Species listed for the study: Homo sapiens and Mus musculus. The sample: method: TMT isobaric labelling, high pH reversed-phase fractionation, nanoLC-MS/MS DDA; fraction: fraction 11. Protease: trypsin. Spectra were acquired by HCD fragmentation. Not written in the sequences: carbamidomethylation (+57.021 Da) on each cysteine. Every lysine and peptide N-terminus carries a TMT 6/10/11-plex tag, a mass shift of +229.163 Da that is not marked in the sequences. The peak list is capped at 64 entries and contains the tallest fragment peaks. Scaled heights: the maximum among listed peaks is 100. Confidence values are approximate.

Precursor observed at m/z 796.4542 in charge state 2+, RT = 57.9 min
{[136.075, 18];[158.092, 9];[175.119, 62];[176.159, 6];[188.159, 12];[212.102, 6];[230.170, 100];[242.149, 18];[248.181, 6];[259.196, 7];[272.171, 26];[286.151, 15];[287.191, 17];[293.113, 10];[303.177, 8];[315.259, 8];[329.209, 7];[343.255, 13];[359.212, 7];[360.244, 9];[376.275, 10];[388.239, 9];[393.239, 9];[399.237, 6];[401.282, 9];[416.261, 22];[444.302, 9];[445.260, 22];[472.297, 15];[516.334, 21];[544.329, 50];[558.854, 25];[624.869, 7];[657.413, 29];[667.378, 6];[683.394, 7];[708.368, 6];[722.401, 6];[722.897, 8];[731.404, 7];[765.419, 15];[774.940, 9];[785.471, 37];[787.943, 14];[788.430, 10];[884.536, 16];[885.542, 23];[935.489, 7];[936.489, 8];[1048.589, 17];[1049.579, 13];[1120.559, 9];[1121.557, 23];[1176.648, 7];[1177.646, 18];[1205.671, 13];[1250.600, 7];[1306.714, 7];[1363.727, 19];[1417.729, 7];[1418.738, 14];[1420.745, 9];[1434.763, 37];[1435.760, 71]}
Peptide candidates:
  GTGVIQVYEIQR [99%]
Modifications: only the fixed ones
Formula: C68[13C]4H119N18[15N]O21
Calculated monoisotopic mass: 1590.8932 Da
Explained intensity: 47%
Neutral mass: 1590.894 Da
Residues whose order the peaks leave open: Y8-E9
What each peak is: 136.08 [immonium Y] | 158.09 [y1-NH3] | 175.12 [y1] | 230.17 [cleaved tag] | 259.20 [a1] | 286.15 [y2-NH3] | 287.19 [b1] | 303.18 [y2] | 360.24 [a2] | 388.24 [b2] | 399.24 [y3-NH3] | 416.26 [y3] | 445.26 [b3] | 516.33 [a4] | 544.33 [b4] | 657.41 [b5] | 708.37 [y5] | 785.47 [b6] | 787.94 [parent-NH3 2+] | 884.54 [b7] | 935.49 [y7] | 936.49 [y7 isotope] | 1176.65 [b9]